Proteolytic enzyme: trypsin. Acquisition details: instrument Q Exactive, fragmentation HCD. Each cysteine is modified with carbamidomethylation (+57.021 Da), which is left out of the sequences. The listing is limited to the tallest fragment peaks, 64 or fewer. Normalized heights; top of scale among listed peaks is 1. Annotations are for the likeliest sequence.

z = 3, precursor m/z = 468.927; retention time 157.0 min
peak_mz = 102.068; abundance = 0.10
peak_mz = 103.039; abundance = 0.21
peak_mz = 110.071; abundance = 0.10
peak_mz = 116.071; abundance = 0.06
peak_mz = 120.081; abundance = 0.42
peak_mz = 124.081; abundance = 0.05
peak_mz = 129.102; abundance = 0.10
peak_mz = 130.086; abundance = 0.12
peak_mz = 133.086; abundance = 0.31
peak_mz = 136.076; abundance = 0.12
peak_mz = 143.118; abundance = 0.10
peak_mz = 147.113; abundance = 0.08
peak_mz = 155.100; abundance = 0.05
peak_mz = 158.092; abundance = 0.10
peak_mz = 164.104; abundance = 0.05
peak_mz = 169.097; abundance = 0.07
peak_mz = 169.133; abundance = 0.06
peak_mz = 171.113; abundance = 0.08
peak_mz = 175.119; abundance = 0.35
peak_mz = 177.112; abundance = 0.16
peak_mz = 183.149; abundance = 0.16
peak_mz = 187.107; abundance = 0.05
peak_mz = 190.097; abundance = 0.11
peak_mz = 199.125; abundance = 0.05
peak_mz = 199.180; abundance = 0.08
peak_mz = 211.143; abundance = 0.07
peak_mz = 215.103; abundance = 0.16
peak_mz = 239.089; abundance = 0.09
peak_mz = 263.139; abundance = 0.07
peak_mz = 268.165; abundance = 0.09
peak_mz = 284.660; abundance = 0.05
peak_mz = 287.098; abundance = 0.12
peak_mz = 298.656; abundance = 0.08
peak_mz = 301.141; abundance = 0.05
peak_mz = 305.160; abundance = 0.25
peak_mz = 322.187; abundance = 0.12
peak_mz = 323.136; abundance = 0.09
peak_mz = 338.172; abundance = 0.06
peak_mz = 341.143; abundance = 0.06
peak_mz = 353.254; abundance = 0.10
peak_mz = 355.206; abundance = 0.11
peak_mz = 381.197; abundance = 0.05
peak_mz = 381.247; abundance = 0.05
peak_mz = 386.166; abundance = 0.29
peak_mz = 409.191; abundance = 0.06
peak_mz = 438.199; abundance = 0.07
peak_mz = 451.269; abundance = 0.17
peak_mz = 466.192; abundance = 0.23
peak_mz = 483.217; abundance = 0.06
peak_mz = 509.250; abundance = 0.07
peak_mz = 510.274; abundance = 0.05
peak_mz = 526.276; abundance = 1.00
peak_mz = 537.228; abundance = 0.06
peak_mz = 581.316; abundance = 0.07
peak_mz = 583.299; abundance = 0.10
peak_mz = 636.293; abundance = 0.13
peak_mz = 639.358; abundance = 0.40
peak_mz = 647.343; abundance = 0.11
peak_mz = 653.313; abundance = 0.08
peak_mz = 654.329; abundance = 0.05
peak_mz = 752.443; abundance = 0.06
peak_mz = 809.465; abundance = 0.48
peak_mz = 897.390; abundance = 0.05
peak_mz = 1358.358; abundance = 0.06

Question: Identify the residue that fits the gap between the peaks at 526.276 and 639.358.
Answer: gap=113.082; residue=leucine or isoleucine (L/I); residue mass=113.084

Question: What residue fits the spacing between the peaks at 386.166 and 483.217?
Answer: Observed difference: 97.051. Matching residue: proline (P). Residue mass: 97.053.

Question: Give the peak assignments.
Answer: imm(F) at 120.081, int. LG-28 at 143.118, y1-17 at 158.092, int. LG at 171.113, y1 at 175.119, int. PL-28 at 183.149, a2 at 187.107, int. PL at 211.143, b2 at 215.103, int. PLG at 268.165, int. DGN at 287.098, y2-17 at 305.160, y2 at 322.187, int. PLGL at 381.247, b4 at 386.166, b5-17 at 466.192, b5 at 483.217, y4-17 at 509.250, y4 at 526.276, b7-17 at 636.293, y5 at 639.358, y6 at 752.443, y7 at 809.465

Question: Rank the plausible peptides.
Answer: VDGNPLGLIGFFR 99%

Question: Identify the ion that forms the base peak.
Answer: The ion y4 accounts for m/z 526.276: the last 4 residues (GFFR), charge 1+.

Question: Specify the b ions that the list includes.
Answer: b2, b4 and b5.